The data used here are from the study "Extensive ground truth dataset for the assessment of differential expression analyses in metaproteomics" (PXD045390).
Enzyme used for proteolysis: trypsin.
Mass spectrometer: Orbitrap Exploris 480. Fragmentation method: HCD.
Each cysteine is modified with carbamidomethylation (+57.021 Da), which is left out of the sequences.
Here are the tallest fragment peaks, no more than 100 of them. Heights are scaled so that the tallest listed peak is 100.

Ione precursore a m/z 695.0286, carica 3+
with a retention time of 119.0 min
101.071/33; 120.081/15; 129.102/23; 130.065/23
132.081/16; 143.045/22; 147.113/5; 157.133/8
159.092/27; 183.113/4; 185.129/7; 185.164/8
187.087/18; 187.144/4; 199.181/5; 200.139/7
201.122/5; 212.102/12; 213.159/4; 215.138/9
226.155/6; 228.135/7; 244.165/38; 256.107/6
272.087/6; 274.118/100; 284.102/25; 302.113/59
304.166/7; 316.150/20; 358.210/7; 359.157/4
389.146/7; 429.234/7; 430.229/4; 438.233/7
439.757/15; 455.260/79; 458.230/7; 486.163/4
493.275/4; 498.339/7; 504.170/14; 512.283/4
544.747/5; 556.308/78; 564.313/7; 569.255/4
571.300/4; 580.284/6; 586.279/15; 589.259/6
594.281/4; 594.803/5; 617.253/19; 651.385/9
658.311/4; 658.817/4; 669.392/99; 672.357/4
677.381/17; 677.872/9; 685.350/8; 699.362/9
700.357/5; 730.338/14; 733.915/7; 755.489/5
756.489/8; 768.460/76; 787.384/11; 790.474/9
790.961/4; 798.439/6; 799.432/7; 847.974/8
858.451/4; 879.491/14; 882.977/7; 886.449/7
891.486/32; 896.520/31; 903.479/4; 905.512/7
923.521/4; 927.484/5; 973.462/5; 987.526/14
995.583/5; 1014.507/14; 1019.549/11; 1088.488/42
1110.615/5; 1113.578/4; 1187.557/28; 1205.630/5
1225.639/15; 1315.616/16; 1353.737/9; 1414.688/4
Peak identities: 147.113 y1, 244.165 y2, 358.210 y3, 455.260 y4, 228.135 y4²⁺, 556.308 y5, 669.392 y6, 768.460 y7, 896.520 y8, 995.583 y9, 1110.615 y10, 1225.639 y11, 1353.737 y12, 733.915 y13²⁺, 847.974 y15²⁺, 891.486 y16²⁺, 302.113 b2, 389.146 b3, 504.170 b4, 617.253 b5, 730.338 b6, 973.462 b8, 1088.488 b9, 544.747 b9²⁺, 1187.557 b10, 594.281 b10²⁺, 1315.616 b11, 658.311 b11²⁺, 1414.688 b12, 129.102 y1-H2O, 226.155 y2-H2O, 438.233 y4-NH3, 651.385 y6-H2O, 879.491 y8-NH3, 439.757 y8-H2O²⁺, 882.977 y16-NH3²⁺, 284.102 b2-H2O, 486.163 b4-H2O, 274.118 a2, 589.259 a5, 185.164 internal-VI-CO, 187.144 internal-IT-CO, 212.102 internal-PN, 213.159 internal-VI, 215.138 internal-IT, 316.150 internal-SDL, 359.157 internal-KDD, 429.234 internal-SDLI, 101.071 immonium Q, 159.092 immonium W, 658.817 b11²⁺+i
What it could be:
#1 DWSDLIKDDVQVITPNPK - near certain
Chemical formula: C93H147N23O31
Calculated mass: 2082.0633 Da
Mass error: +0.3 ppm
Matched intensity: 73%
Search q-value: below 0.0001
Residues the ladder does not order: D1-W2